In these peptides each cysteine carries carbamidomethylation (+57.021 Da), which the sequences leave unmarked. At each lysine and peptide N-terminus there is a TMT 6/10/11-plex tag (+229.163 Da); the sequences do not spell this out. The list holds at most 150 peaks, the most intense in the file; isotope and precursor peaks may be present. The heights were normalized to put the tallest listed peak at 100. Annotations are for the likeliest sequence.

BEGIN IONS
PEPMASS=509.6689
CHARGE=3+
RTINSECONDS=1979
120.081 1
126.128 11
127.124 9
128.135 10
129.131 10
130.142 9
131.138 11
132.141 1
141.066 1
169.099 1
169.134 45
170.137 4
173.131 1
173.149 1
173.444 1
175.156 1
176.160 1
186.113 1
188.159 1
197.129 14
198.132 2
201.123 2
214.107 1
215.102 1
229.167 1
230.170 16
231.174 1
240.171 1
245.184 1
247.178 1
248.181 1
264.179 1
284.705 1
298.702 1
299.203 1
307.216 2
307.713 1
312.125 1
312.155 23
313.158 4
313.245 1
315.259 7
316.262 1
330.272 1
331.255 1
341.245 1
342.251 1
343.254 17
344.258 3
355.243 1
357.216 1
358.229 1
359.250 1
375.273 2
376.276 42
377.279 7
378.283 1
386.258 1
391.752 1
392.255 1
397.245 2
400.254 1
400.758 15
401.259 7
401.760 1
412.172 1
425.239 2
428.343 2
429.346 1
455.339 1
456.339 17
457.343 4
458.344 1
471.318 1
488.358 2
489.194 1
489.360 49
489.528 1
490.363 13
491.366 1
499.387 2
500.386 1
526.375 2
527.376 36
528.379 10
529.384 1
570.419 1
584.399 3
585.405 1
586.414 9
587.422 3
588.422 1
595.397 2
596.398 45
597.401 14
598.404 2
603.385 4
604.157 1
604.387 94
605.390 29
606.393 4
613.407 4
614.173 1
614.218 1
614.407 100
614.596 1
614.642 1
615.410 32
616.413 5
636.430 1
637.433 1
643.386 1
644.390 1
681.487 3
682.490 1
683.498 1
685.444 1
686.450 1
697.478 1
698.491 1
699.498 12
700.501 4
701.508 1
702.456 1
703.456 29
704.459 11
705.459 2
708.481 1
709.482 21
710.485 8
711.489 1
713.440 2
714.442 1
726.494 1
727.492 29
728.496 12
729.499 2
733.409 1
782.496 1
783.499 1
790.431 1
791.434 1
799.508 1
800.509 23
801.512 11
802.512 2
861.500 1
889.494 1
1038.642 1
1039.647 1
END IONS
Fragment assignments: y1 +K at 376.276, y2 +L at 489.360, y2^2+ at 245.184, y3 +D at 604.387, y4 +V at 703.456, y5 +P at 800.509, y5^2+ at 400.758, b1 +I at 343.254, b2 +L at 456.339, b3 +A at 527.376, b4 +S at 614.407, b5 +I at 727.492, b8 +PVD at 1038.642, y1-NH3 at 359.250, y4-H2O at 685.444, y5-H2O at 782.496, y5-H2O^2+ at 391.752, b4-H2O at 596.398, b5-H2O at 709.482, a1 at 315.259, a2 at 428.343, a4 at 586.414, a5 at 699.498, int PV-CO at 169.134, int PV at 197.129, int SI at 201.123, int VD at 215.102, int PVD at 312.155, int SIPV at 397.245, int IPVD at 425.239, cleaved tag at 230.170, reporter at 126.128, reporter at 127.124, reporter at 128.135, reporter at 129.131, reporter at 130.142, reporter at 131.138, reporter iso1 at 132.141, int PV-CO iso1 at 170.137, int PV iso1 at 198.132, cleaved tag iso1 at 231.174, int PVD iso1 at 313.158, a1 iso1 at 316.262, b1 iso1 at 344.258, y1 iso1 at 377.279, y1 iso2 at 378.283, y5-H2O^2+ iso1 at 392.255, y5^2+ iso1 at 401.259, y5^2+ iso2 at 401.760, a2 iso1 at 429.346, b2 iso1 at 457.343, b2 iso2 at 458.344, y2 iso1 at 490.363, y2 iso2 at 491.366, b3 iso1 at 528.379, b3 iso2 at 529.384, a4 iso1 at 587.422, a4 iso2 at 588.422, b4-H2O iso1 at 597.401, b4-H2O iso2 at 598.404, y3 iso1 at 605.390, y3 iso2 at 606.393, b4 iso1 at 615.410, b4 iso2 at 616.413, y4-H2O iso1 at 686.450, a5 iso1 at 700.501, a5 iso2 at 701.508, y4 iso1 at 704.459, y4 iso2 at 705.459, b5-H2O iso1 at 710.485, b5-H2O iso2 at 711.489, b5 iso1 at 728.496, b5 iso2 at 729.499, y5-H2O iso1 at 783.499, y5 iso1 at 801.512, y5 iso2 at 802.512, b8 iso1 at 1039.647
Call: ILASIPVDLK
Est. probability: 0.99
Other contenders: none
Formula: C66[13C]8H129N13[15N]2O18 | Mass error: -0.0 ppm | Bonds covered: 9 of 9 | Order taken from the database: none

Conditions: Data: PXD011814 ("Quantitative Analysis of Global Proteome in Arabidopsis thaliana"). The sample analysed here came from Arabidopsis thaliana. Recorded for this sample: material: seedling. Proteins were proteolysed with trypsin. Instrument = Q Exactive; fragmentation = HCD.